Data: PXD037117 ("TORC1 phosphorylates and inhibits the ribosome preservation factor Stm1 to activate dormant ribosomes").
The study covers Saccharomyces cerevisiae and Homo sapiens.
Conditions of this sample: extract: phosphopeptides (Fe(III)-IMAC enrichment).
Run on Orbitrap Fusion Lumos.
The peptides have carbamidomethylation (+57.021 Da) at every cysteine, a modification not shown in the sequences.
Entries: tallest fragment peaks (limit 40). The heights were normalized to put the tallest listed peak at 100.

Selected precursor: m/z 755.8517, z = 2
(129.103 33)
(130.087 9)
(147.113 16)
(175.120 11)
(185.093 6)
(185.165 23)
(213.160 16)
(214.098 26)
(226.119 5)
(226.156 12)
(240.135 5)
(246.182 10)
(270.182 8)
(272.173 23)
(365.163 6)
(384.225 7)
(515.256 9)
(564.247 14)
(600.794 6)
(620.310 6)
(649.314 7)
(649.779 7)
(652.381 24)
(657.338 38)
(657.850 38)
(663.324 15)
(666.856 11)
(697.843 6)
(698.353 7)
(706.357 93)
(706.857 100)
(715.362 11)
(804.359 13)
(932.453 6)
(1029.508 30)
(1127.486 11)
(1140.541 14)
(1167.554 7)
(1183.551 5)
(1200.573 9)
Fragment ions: 147.113 (y1) | 246.182 (y2) | 620.310 (y5) | 1127.486 (y9) | 564.247 (y9++) | 649.779 (y11++) | 213.160 (b2) | 270.182 (b3) | 384.225 (b4) | 129.103 (y1-H2O) | 130.087 (y1-NH3) | 804.359 (y7-H3PO4) | 932.453 (y8-H3PO4) | 1029.508 (y9-H3PO4) | 515.256 (y9-H3PO4++) | 1200.573 (y11-H3PO4) | 600.794 (y11-H3PO4++) | 657.338 (y12-H3PO4++) | 1167.554 (b11-H3PO4) | 185.165 (a2) | 226.156 (internal PK) | 657.850 (y12-H3PO4++ iso1)
Top hit: VLGNPKS[+79.9663]DEMNVK
How sure: confident
Modifications: phosphorylation on S7
Calculated mass: 1509.6898 Da
Error: -0.7 ppm
Explained intensity: 46%
Bonds covered: 6 of 12
Measured neutral mass: 1509.689 Da